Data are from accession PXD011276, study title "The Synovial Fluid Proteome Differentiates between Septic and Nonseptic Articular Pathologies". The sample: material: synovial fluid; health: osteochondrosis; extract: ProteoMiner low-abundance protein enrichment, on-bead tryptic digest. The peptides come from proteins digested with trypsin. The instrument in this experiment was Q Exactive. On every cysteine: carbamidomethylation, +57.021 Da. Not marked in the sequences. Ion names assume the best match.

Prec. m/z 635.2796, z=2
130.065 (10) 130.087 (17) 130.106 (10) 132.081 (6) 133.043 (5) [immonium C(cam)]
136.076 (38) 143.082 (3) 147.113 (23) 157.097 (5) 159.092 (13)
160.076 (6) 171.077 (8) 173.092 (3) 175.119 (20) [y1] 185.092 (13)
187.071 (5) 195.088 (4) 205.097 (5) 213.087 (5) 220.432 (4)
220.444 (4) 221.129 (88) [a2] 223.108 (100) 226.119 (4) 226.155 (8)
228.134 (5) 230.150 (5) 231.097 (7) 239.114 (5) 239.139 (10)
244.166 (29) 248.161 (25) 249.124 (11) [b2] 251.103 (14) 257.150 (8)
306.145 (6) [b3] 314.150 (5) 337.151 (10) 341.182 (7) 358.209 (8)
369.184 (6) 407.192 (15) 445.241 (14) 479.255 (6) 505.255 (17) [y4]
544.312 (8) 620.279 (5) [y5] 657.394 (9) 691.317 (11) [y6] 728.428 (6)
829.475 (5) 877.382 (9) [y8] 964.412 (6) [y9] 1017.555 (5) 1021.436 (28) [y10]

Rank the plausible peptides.
* TFGSGEADCGLR: near certain

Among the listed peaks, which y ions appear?
y1, y4, y5, y6, y8, y9 and y10.